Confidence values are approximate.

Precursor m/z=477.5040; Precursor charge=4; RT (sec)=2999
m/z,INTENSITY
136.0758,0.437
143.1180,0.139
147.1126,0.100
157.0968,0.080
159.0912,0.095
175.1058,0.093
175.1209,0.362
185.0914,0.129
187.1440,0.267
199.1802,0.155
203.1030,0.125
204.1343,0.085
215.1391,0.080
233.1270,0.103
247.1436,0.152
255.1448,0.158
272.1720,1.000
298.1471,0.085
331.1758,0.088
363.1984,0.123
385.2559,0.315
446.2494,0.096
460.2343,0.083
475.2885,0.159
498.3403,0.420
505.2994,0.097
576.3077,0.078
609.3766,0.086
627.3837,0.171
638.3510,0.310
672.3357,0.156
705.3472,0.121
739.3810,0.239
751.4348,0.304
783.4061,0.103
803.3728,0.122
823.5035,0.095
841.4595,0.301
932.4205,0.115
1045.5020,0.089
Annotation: 136.0758: Imm-Y | 159.0912: Imm-W | 175.1209: y1 | 255.1448: y2-NH3 | 272.1720: y2 | 385.2559: y3 | 460.2343: b3-H2O | 498.3403: y4 | 609.3766: y5-H2O | 627.3837: y5 | 672.3357: PEKPYG internal
What it could be:
1. KWYPEKPYGMELIPR [highly likely, 90%]
PTMs: none
Formula: C91H135N21O22S
Calculated monoisotopic mass: 1905.9811 Da
Share of listed intensity explained: 45%
Backbone bonds with an ion: 5 of 14

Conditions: The analysed material came from Maribacter sp. MAR_2009_72. The study asks how particle-associated Maribacter strains degrade laminarin without a canonical polysaccharide utilization locus. Maribacter sp. MAR_2009_72 was grown on limiting casamino acids alone or with added laminarin, glucose or galactose, in triplicate cultures, and whole-cell proteomes were compared. Experimental condition: strain: MAR_2009_72 (DSM 29384); material: cells; medium: HaHa_100V with 0.3 g/L casamino acids; treatment: galactose; dose: 2 g/L; time: harvest at OD600 0.25. Protein digestion was performed with trypsin. For these measurements the instrument was Q Exactive HF and fragmentation was done by HCD.